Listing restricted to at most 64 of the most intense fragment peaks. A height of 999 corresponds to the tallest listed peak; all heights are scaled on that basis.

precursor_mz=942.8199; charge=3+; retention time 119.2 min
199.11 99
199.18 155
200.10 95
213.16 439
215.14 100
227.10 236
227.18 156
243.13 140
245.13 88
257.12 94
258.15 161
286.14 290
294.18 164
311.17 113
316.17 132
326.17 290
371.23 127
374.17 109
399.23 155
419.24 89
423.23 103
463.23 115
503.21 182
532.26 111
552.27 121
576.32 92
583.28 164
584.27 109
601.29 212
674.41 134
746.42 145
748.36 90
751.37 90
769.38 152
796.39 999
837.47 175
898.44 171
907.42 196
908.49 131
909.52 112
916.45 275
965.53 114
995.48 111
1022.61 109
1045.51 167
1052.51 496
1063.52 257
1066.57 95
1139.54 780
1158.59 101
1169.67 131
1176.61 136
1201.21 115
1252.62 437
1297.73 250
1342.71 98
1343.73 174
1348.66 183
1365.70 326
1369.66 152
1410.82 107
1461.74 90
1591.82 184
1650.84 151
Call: QAGVSGTPAFFIN[Deamidated]GILLSGAQPFEEFK
Match probability: 95%
Modifications: deamidation on N13
Calculated monoisotopic mass: 2825.4276 Da
Share of listed intensity explained: 67%
Bonds covered: 17 of 26
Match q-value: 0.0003
Protein: Lipoprotein (MXAN_4966, Q1D2K1)
Residues the ladder does not order: Q1-A2, V4-T7, P8-A9, N13-G14, A20-Q21, P22-F23, F26-K27
Assigned peaks: 199.11 -> internal-TP; 199.18 -> internal-IL-CO; 200.10 -> b2; 227.18 -> internal-IL; 245.13 -> internal-PF; 257.12 -> b3; 258.15 -> internal-LSG; 286.14 -> internal-IN[Deamidated]G; 294.18 -> y2; 316.17 -> internal-PAF; 371.23 -> internal-LLSG; 374.17 -> internal-PFE; 399.23 -> internal-IN[Deamidated]GI; 423.23 -> y3; 463.23 -> internal-PAFF; 503.21 -> internal-PFEE; 552.27 -> y4; 583.28 -> b7-H2O; 584.27 -> b7-NH3; 601.29 -> b7; 751.37 -> b9-H2O; 769.38 -> b9; 796.39 -> y6; 898.44 -> b10-H2O; 907.42 -> y7-NH3; 916.45 -> b10; 995.48 -> y8; 1045.51 -> b11-H2O; 1052.51 -> y9; 1063.52 -> b11; 1139.54 -> y10; 1158.59 -> b12-H2O; 1176.61 -> b12; 1252.62 -> y11; 1348.66 -> b14; 1365.70 -> y12; 1461.74 -> b15; 1650.84 -> y15

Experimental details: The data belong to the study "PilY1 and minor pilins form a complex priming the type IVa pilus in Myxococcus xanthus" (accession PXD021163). The sample derives from Myxococcus xanthus DK 1622. Sample details: strain: DK1622 derivative. Enzyme: trypsin. Instrument of acquisition: Q Exactive.